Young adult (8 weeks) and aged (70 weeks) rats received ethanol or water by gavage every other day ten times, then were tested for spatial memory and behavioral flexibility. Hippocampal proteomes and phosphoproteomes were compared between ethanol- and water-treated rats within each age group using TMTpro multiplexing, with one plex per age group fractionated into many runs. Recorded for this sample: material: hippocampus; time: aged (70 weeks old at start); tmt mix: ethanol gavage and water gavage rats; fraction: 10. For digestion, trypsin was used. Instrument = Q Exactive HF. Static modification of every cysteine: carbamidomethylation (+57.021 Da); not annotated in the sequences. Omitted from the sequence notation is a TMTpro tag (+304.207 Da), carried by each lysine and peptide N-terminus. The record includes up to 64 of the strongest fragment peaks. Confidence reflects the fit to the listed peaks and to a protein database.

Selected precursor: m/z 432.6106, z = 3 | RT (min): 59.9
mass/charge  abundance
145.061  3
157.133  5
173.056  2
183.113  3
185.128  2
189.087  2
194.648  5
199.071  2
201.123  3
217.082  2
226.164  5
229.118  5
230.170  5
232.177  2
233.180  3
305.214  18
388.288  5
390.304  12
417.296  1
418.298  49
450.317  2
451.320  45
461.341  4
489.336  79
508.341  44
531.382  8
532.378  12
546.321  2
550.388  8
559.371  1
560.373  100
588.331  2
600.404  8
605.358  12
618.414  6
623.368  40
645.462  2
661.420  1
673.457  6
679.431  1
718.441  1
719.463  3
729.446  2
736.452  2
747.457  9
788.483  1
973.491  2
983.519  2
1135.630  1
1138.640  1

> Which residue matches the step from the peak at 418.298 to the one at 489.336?
The residue matching the gap of 71.038 is alanine (A), residue mass 71.037.

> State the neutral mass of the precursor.
Applying (m/z − 1.00728) × 3 yields 1294.810 Da.

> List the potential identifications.
1) LAAEGVK (prob. 0.90)

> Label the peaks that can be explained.
560.373 is b3, 489.336 is b2, 418.298 is b1, 451.320 is y1, 305.214 is tag ion, 390.304 is a1, 532.378 is a3, 550.388 is y2, 226.164 is y1^2+, 461.341 is a2, 736.452 is y4, 718.441 is y4-H2O